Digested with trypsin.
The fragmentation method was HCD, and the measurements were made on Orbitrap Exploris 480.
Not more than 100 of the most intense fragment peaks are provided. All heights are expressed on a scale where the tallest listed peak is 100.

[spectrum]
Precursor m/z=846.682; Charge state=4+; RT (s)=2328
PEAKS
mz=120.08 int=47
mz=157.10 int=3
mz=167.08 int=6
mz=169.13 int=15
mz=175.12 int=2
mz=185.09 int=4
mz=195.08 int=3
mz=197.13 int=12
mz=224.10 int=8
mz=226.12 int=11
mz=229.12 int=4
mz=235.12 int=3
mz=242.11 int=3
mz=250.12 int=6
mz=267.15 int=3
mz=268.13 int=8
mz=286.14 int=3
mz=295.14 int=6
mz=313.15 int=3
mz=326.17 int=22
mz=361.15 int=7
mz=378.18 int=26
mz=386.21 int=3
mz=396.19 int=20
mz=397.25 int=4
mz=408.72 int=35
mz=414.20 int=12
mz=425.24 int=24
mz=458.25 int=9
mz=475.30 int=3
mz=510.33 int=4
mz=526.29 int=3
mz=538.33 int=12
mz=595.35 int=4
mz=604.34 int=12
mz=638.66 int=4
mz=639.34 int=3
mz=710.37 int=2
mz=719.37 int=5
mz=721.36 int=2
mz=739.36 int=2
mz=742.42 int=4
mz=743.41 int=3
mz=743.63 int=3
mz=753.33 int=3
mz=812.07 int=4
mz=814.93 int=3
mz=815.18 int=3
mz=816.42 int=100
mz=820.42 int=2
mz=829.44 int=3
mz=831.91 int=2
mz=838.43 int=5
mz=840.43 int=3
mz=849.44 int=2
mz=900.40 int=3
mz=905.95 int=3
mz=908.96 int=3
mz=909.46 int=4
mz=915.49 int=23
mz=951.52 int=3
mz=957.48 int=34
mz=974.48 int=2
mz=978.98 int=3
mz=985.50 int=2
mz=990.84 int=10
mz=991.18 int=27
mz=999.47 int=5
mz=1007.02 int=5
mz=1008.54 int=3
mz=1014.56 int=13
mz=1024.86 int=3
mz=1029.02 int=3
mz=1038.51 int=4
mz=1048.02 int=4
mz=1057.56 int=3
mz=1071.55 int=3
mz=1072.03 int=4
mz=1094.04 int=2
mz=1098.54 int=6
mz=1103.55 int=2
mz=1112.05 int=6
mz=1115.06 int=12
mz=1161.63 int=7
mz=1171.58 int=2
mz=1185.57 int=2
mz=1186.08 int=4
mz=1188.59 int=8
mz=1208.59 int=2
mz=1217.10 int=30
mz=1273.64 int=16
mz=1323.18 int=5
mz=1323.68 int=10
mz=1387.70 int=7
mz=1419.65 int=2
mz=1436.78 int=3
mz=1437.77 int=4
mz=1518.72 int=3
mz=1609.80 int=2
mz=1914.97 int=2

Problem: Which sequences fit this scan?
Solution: AGPSTPVEVLGFSEVPHAGDQFFVVPDEKTAR
Probability correct: 0.99
Lower-ranked matches: none

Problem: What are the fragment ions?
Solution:
imm F	120.08
int(PS-CO)	157.10
int(PS-H2O)	167.08
int(PV-CO)	169.13
y1	175.12
int(PS)	185.09
int(PV)	197.13
int(GPS-H2O)	224.10
b3	226.12
int(VE)	229.12
int(PH)	235.12
int(GPS)	242.11
int(PST-H2O)	268.13
int(PST)	286.14
b4-H2O	295.14
b4	313.15
int(PVE)	326.17
a5	386.21
b5-H2O	396.19
y7++	408.72
b5	414.20
int(PVEV)	425.24
y8++	458.25
y4	475.30
int(PVEVL)	538.33
int(PVEVLG)	595.35
y5	604.34
y17+++	638.66
y12-NH3++	710.37
y6	719.37
b8-H2O	721.36
b8	739.36
y7	816.42
b9-H2O	820.42
y15-NH3++	831.91
b9	838.43
y15++	840.43
y23+++	849.44
y16++	908.96
y16++ isotope	909.46
y8	915.49
b10	951.52
y17++	957.48
b20++	974.48
y27+++	990.84
y27+++ isotope	991.18
y18++	1007.02
b11	1008.54
y9	1014.56
b21++	1038.51
y19++	1071.55
b22++	1112.05
y20++	1115.06
y10	1161.63
b23++	1185.57
b23++ isotope	1186.08
y21++	1188.59
y22-NH3++	1208.59
y22++	1217.10
y23++	1273.64
y24++	1323.18
y24++ isotope	1323.68
y25++	1387.70

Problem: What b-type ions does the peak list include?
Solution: b3, b4, b5, b8, b9, b10, b11, b20, b21, b22 and b23.

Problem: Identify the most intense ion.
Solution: m/z 816.42 represents y7, namely the last 7 residues (PDEKTAR), charge 1+.

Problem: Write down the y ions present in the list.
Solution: y1, y4, y5, y6, y7, y8, y9, y10, y15, y16, y17, y18, y19, y20, y21, y22, y23, y24, y25 and y27.